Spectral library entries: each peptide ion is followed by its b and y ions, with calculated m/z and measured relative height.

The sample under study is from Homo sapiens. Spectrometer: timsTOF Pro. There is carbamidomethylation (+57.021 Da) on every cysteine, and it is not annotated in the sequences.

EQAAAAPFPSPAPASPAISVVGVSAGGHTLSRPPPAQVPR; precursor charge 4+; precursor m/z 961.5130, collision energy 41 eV
258.108; 100 b2 / 329.146; 55 b3 / 400.183; 82 b4 / 471.220; 79 b5 / 542.257; 88 b6 /
639.310; 57 b7 / 785.434; 52 y15²⁺ / 786.378; 56 b8 / 820.953; 42 y16²⁺ / 861.494; 60 y8 /
864.469; 65 y17²⁺ / 883.431; 18 b9 / 914.003; 82 y18²⁺ / 942.514; 38 y19²⁺ / 970.463; 43 b10 /
992.048; 62 y20²⁺ / 1041.582; 51 y21²⁺ / 1085.098; 80 y22²⁺ / 1138.553; 55 b12 / 1225.685; 58 y25²⁺ /
1306.643; 32 b14 / 1353.246; 85 y28²⁺ / 1393.675; 69 b15

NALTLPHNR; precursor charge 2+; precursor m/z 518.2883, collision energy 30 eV
289.162; 72 y2 / 299.171; 62 b3 / 400.219; 27 b4 / 426.221; 29 y3 / 523.274; 100 y4 /
636.358; 42 y5 / 737.405; 38 y6 / 850.489; 29 y7 / 921.526; 27 y8

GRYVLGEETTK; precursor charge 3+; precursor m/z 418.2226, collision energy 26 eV
349.208; 35 y3 / 377.193; 61 b3 / 476.262; 88 b4 / 478.251; 77 y4 / 520.269; 30 y9²⁺ /
589.346; 90 b5 / 607.293; 48 y5 / 646.367; 79 b6 / 664.315; 100 y6 / 777.399; 50 y7

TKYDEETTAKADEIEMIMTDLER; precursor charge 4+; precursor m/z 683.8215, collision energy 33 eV
304.162; 20 y2 / 382.684; 50 y6²⁺ / 393.213; 40 b3 / 417.246; 23 y3 / 439.226; 9 y7²⁺ /
504.746; 26 y8²⁺ / 508.240; 22 b4 / 532.273; 55 y4 / 633.320; 78 y5 / 637.283; 26 b5 /
741.833; 25 b13²⁺ / 764.361; 100 y6 / 766.325; 23 b6 / 798.375; 85 b14²⁺ / 862.897; 23 b15²⁺ /
867.373; 22 b7 / 877.445; 36 y7 / 882.929; 27 y15²⁺ / 928.417; 28 b16²⁺ / 933.453; 37 y16²⁺ /
968.421; 19 b8 / 984.959; 24 b17²⁺ / 1008.485; 5 y8 / 1039.458; 30 b9 / 1167.553; 24 b10 /
1353.617; 18 b12

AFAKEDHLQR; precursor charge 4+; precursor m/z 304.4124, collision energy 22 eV
334.677; 84 y5²⁺ / 416.262; 65 y3 / 553.320; 37 y4 / 668.347; 56 y5 / 797.390; 100 y6

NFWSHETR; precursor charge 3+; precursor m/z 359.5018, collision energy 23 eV
276.167; 77 y2 / 315.154; 93 y5²⁺ / 405.209; 49 y3 / 408.193; 56 y6²⁺ / 481.728; 74 y7²⁺ /
542.268; 92 y4 / 629.300; 100 y5

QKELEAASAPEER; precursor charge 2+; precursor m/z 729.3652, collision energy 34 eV
304.162; 66 y2 / 601.294; 69 y5 / 759.363; 88 y7 / 830.400; 100 y8 / 1072.527; 60 y10 /
1201.570; 50 y11

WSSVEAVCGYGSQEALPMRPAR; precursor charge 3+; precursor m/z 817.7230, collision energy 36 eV
274.119; 30 b2 / 343.209; 38 y3 / 361.151; 58 b3 / 460.219; 68 b4 / 589.262; 53 b5 /
656.843; 56 y12²⁺ / 660.299; 6 b6 / 727.403; 28 y6 / 738.375; 41 y13²⁺ / 759.367; 21 b7 /
766.886; 80 y14²⁺ / 846.901; 47 y15²⁺ / 896.435; 50 y16²⁺ / 911.524; 11 y8 / 931.954; 100 y17²⁺ /
996.475; 79 y18²⁺ / 1046.009; 44 y19²⁺ / 1089.525; 47 y20²⁺ / 1133.041; 14 y21²⁺

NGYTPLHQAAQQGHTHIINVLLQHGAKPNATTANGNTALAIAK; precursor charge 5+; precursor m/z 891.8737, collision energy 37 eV
331.234; 65 y3 / 335.135; 36 b3 / 402.271; 100 y4 / 486.777; 44 y10²⁺ / 515.355; 46 y5 /
586.392; 65 y6 / 646.320; 42 b6 / 687.440; 48 y7 / 764.410; 14 y16²⁺ / 783.378; 66 b7 /
801.483; 56 y8 / 858.504; 48 y9 / 871.411; 60 b16²⁺ / 892.487; 70 y19²⁺ / 927.953; 69 b17²⁺ /
961.016; 36 y20²⁺ / 972.547; 48 y10 / 982.474; 18 b9 / 1081.587; 57 y22²⁺ / 1204.135; 42 b22²⁺ /
1309.628; 32 b12